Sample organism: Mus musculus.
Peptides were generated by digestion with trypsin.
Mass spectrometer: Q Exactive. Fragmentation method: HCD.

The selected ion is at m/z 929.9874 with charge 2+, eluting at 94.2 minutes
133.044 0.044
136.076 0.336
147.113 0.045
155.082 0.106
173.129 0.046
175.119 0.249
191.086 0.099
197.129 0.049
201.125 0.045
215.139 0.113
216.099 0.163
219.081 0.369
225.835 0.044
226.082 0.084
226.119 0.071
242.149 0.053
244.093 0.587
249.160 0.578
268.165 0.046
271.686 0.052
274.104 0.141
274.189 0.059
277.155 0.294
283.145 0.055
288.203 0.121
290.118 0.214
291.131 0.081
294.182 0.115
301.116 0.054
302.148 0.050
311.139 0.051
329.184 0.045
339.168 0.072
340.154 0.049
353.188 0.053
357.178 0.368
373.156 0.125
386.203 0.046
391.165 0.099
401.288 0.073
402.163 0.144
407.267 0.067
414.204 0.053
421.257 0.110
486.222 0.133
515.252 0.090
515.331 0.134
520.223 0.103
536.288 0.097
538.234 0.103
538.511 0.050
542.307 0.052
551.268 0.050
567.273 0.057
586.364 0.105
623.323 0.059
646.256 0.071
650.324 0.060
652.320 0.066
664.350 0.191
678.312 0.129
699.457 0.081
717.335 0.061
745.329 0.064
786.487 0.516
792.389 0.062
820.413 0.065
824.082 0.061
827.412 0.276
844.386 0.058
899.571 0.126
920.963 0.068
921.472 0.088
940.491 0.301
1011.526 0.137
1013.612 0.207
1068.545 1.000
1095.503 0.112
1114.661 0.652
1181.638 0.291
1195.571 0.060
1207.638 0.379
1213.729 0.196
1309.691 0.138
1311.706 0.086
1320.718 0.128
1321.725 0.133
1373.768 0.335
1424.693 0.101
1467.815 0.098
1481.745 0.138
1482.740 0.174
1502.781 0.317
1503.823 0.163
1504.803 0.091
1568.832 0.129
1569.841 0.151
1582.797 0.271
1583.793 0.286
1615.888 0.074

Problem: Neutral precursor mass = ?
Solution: First m/z − 1.00728, then × 2: 1857.960 Da.

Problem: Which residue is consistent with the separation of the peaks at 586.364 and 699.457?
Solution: Spacing 113.093 -> leucine or isoleucine (L/I), residue mass 113.084.

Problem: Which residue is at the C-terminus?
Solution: R = arginine.

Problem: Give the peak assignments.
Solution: y1 +R = 175.12; y2 +I = 288.20; y3 +I = 401.29; y4 +N = 515.33; y5 +A = 586.36; y6 +L = 699.46; y7 +S = 786.49; y8 +I = 899.57; y9 +N = 1013.61; y10 +T = 1114.66; y11 +V = 1213.73; y12 +C(cam) = 1373.77; y14 +LE = 1615.89; b2 +NE = 244.09; b3 +L = 357.18; b4 +E = 486.22; b5 +C(cam) = 646.26; b6 +V = 745.33; b2-H2O = 226.08; b3-H2O = 339.17; b3-NH3 = 340.15; a2 = 216.10; a3 = 329.18; prec-NH3 2+ = 921.47; int(SLAN) = 386.20; imm(C(cam)) = 133.04

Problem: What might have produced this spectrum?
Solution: NELEC(cam)VTNISLANIIR [0.99]
Apparently also in the isolation window: YITGDQLGALYQDFVR [z=2] - y2 = 274.19; b2 = 277.16; y3 = 421.26; y4 = 536.29; b6 = 678.31; y6 = 827.41; y7 = 940.49; y8 = 1011.53; y9 = 1068.55; y10 = 1181.64; y11 = 1309.69; y13 = 1481.75; y14 = 1582.80